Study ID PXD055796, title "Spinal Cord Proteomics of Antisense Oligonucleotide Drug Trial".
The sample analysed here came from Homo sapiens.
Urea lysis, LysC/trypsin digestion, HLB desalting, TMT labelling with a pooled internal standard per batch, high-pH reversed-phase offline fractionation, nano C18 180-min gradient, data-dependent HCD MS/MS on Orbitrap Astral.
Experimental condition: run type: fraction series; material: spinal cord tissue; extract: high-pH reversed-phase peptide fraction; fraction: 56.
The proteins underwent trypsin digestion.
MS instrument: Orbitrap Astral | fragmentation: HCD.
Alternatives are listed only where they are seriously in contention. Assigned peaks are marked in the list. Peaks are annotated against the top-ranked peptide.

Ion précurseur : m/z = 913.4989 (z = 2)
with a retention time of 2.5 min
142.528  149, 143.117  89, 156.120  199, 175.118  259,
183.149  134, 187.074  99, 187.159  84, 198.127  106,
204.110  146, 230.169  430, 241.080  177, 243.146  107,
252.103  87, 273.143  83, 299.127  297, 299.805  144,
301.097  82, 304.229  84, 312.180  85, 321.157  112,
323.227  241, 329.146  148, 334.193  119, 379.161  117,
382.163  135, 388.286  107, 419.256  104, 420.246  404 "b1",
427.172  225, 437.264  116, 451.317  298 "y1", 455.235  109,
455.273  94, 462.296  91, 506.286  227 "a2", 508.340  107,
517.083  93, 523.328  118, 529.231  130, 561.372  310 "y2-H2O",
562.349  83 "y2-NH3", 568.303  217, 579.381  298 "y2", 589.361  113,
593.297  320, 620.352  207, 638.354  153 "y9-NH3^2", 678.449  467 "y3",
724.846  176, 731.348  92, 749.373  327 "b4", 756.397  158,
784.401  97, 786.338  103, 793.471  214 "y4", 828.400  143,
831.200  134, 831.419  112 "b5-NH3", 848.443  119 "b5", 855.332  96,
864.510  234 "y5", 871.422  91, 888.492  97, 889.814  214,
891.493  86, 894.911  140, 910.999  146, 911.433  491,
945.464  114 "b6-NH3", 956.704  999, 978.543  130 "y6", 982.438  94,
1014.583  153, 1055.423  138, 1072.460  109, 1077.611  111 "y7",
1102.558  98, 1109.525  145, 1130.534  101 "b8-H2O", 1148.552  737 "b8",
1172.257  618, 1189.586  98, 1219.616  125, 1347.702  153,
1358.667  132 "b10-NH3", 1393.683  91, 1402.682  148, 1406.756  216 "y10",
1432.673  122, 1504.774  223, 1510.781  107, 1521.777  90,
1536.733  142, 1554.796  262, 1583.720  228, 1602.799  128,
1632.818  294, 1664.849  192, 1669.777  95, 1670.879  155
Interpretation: [TMTpro]-DNTNVNADVQK[TMTpro]
How sure: near certain
Not ruled out: nothing close
Elemental formula: C64[13C]14H130N18[15N]4O27
Monoisotopic mass: 1824.9827 Da
Mass error: +0.3 ppm
Matched intensity: 27%
Backbone bonds with an ion: 8 of 10
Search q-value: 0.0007
Protein: E3 ubiquitin-protein ligase MIB1 (MIB1, Q86YT6)
Protein's organism: Homo sapiens
Precursor neutral mass: 1824.983 Da
Order not shown by the fragments: N2-N4